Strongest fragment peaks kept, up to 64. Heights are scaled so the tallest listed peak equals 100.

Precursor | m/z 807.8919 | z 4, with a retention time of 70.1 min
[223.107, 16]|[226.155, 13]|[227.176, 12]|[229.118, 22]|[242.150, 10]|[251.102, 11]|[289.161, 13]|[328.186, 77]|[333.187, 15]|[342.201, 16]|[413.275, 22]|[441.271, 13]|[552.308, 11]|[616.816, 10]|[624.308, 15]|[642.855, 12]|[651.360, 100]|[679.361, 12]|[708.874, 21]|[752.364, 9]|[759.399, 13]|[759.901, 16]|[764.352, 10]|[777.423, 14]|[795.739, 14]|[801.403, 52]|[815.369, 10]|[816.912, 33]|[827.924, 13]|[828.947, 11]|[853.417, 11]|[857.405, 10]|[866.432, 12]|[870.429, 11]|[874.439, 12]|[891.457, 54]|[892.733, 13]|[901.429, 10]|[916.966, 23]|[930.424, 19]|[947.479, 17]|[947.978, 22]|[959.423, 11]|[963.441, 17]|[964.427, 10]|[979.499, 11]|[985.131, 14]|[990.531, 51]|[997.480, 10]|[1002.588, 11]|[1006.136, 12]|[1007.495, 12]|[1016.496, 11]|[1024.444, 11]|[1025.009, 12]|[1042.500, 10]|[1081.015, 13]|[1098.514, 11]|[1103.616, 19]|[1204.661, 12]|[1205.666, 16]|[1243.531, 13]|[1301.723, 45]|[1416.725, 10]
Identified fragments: 333.187 y3 +GTR | 777.423 y7 | 891.457 y8 +N | 990.531 y9 +V | 1103.616 y10 +L | 552.308 y10^2 | 1204.661 y11 +T | 1301.723 y12 +P | 651.360 y12^2 | 708.874 y13^2 +D | 759.399 y14^2 +T | 816.912 y15^2 +D | 916.966 y17^2 +SL | 1025.009 y19^2 +SE | 1098.514 y20^2 +M(+15.99) | 1006.136 y26^3 | 328.186 b3 +LVD | 441.271 b4 +I | 964.427 b16^2 | 985.131 b26^3 | 874.439 y8-NH3 | 642.855 y12-NH3^2 | 413.275 a4 | 227.176 II internal | 229.118 DI internal | 342.201 DII internal | 759.901 y14^2 13C | 1205.666 y11 13C
Matches:
- LVDIIC(+119.00)EKM(+15.99)SESLDTDPTLVNSQTKGTR (very likely, 85%)
PTMs: cysteinylation on C6 and oxidation on M9 | Mass error: +0.8 ppm | Bond coverage: 17 of 27 | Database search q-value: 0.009 | Residues the ladder does not order: L1-V2, I5-K8, S10-E11, S12-L13, S22-K25, T27-R28

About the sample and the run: Species in the dataset: Homo sapiens and Doryteuthis pealeii. The digest was prepared with trypsin. Which instrument and fragmentation? Orbitrap Exploris 480 and HCD.